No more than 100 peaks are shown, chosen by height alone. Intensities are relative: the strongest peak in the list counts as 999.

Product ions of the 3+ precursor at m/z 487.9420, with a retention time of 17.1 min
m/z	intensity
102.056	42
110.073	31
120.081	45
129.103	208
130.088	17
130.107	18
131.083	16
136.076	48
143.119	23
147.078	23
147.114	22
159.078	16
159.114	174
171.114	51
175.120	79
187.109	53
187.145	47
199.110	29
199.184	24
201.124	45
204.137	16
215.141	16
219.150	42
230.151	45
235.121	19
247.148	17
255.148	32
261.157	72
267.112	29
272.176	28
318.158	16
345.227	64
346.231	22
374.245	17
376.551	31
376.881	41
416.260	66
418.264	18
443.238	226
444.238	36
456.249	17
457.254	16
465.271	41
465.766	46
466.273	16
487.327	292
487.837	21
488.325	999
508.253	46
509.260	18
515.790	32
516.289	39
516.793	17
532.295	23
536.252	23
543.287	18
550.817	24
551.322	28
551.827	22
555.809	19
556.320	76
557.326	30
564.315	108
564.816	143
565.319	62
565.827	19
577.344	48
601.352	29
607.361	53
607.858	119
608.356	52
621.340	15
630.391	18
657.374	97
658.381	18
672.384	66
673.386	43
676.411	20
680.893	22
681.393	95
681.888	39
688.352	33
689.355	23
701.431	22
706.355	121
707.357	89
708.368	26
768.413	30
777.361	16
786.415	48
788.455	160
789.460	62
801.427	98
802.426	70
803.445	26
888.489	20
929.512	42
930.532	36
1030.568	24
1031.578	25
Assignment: TKALYVETIGNPR [99%]
Matched intensity: 18%
Bonds covered: 9 of 12
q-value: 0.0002
From protein: O-succinylhomoserine sulfhydrylase (DEACI_1036, A0A8S0VW37)
Location: 150-162
Organism: Acididesulfobacillus acetoxydans
Observed mass: 1460.804 Da
Order not fixed by the main ion series: A3-Y5, G10-N11
Annotation: 443.238: y4+; 657.374: y6+; 175.120: y1+; 556.320: y5+; 672.384: y12-NH3++; 577.344: b5+; 136.076: imm. Y; 786.415: y7+; 230.151: b2+; 102.056: imm. E; 444.238: y4+ isotope; 255.148: y2-NH3+; 768.413: y7-H2O+; 557.326: y5+ isotope; 272.176: y2+; 680.893: y12++; 888.489: b8-H2O+; 676.411: b6+; 658.381: y6+ isotope
Probably co-isolated: TPHEALGIPTKEANAAGLR, 4+, precursor 487.27. Ions: 199.110: b2+; 345.227: y3+; 536.252: b5+; 706.355: b7+; 801.427: y8+; 1030.568: y10+

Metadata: The specimen is from Acididesulfobacillus acetoxydans. Conditions of this sample: strain: DSM 29876; material: cells; medium: anoxic basal medium with glycerol and yeast extract; time: mid-exponential phase; treatment: nitrate as electron acceptor (20 mM nitrate). Protein cleavage by trypsin. Mass spectrometer Orbitrap Exploris 480, fragmentation HCD.